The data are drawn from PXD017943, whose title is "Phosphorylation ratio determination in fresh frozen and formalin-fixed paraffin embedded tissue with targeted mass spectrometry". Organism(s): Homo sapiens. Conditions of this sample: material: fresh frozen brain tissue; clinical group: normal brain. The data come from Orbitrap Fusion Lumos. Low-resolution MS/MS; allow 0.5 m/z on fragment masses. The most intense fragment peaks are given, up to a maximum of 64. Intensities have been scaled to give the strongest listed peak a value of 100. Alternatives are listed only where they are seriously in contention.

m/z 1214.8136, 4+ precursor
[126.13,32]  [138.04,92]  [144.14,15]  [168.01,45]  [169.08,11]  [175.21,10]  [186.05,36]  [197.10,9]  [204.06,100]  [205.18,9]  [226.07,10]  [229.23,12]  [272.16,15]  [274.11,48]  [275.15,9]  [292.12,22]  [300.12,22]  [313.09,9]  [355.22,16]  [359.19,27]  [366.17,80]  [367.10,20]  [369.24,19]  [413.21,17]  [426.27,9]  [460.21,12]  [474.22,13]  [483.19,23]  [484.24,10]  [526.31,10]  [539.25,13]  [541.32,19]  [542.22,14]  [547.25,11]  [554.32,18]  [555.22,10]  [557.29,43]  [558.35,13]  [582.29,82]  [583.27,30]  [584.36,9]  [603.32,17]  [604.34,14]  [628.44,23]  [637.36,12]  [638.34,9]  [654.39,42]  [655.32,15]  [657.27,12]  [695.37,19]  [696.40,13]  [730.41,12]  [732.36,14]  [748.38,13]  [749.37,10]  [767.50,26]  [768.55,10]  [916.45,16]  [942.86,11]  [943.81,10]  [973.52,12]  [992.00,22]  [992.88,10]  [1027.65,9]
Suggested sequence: unidentified